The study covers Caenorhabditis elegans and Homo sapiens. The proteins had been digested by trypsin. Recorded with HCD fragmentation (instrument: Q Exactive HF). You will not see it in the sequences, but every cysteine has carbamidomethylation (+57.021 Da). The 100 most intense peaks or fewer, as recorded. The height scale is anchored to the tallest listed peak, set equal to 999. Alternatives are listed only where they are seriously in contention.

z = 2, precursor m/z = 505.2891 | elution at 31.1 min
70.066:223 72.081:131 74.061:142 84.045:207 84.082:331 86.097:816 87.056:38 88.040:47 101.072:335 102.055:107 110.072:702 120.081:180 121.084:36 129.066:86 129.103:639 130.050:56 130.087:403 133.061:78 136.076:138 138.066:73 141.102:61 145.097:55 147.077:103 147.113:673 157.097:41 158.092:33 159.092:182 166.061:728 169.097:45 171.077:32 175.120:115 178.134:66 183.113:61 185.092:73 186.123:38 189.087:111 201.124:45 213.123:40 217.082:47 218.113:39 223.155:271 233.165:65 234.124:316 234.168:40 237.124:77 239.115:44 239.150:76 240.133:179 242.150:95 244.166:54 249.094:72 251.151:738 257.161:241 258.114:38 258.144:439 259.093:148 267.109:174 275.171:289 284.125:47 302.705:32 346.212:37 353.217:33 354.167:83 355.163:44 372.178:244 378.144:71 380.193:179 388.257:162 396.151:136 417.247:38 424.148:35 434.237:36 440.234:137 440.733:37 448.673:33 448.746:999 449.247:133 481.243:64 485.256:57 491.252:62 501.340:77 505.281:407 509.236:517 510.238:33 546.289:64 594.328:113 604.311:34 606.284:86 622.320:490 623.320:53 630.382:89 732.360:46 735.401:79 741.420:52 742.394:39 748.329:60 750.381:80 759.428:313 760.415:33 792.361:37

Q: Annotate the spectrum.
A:
| m/z | ion |
|---|---|
| 147.113 | y1 |
| 275.171 | y2 |
| 388.257 | y3 |
| 501.340 | y4 |
| 630.382 | y5 |
| 759.428 | y6 |
| 448.746 | y7^2+ |
| 251.151 | b2 |
| 380.193 | b3 |
| 509.236 | b4 |
| 622.320 | b5 |
| 735.401 | b6 |
| 129.103 | y1-H2O |
| 130.087 | y1-NH3 |
| 257.161 | y2-H2O |
| 258.144 | y2-NH3 |
| 741.420 | y6-H2O |
| 742.394 | y6-NH3 |
| 440.234 | y7-NH3^2+ |
| 604.311 | b5-H2O |
| 223.155 | a2 |
| 481.243 | a4 |
| 594.328 | a5 |
| 239.115 | internal HE-CO |
| 242.150 | internal IQ |
| 259.093 | internal EE |
| 267.109 | internal HE |
| 354.167 | internal EEI-H2O |
| 372.178 | internal EEI |
| 378.144 | internal HEE-H2O |
| 396.151 | internal HEE |
| 84.045 | immonium E-H2O |
| 84.082 | immonium K-NH3 |
| 86.097 | immonium L/I |
| 101.072 | immonium Q |
| 102.055 | immonium E |
| 110.072 | immonium H |
| 440.733 | y7-NH3^2+ isotope |
| 449.247 | y7^2+ isotope |
| 510.238 | b4 isotope |
| 623.320 | b5 isotope |

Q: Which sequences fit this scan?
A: IHEEIIQK - 99%